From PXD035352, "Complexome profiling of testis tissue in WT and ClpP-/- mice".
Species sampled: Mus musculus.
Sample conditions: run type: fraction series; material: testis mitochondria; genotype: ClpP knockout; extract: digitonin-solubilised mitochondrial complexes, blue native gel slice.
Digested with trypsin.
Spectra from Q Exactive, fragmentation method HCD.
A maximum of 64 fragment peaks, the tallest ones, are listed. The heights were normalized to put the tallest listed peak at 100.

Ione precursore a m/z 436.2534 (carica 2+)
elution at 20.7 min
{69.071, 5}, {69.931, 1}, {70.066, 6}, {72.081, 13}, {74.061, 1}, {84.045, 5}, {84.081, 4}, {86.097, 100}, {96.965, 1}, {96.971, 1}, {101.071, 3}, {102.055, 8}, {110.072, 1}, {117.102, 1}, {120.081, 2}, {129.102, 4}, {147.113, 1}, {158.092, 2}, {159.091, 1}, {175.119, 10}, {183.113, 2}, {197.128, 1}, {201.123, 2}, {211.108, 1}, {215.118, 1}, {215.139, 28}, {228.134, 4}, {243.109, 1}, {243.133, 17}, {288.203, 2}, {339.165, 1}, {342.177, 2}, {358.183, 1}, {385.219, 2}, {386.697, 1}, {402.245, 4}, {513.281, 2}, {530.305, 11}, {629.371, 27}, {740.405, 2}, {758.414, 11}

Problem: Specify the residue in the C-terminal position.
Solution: Arginine, R.

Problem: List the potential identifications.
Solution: IEVQNLR (99%)

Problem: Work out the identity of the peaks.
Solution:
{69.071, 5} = ?, {69.931, 1} = ?, {70.066, 6} = ?, {72.081, 13} = imm V, {74.061, 1} = ?, {84.045, 5} = imm E-H2O, {84.081, 4} = ?, {86.097, 100} = imm L/I, {96.965, 1} = ?, {96.971, 1} = ?, {101.071, 3} = imm Q, {102.055, 8} = imm E, {110.072, 1} = ?, {117.102, 1} = ?, {120.081, 2} = ?, {129.102, 4} = ?, {147.113, 1} = ?, {158.092, 2} = y1-NH3, {159.091, 1} = ?, {175.119, 10} = y1, {183.113, 2} = ?, {197.128, 1} = ?, {201.123, 2} = ?, {211.108, 1} = ?, {215.118, 1} = ?, {215.139, 28} = a2, {228.134, 4} = int. VQ, {243.109, 1} = int. QN, {243.133, 17} = b2, {288.203, 2} = y2, {339.165, 1} = ?, {342.177, 2} = int. VQN, {358.183, 1} = ?, {385.219, 2} = y3-NH3, {386.697, 1} = ?, {402.245, 4} = y3, {513.281, 2} = y4-NH3, {530.305, 11} = y4, {629.371, 27} = y5, {740.405, 2} = y6-H2O, {758.414, 11} = y6

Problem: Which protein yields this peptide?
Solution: Cholesterol side-chain cleavage enzyme, mitochondrial (Cyp11a1, Q9QZ82), residues 481 to 487.

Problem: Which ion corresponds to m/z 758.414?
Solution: m/z 758.414 is identified as y6, representing the last 6 residues (EVQNLR), charge 1+.

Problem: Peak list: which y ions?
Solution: y1, y2, y3, y4, y5 and y6.

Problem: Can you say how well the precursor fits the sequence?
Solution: The expected m/z is 436.2534, making the error -0.1 ppm.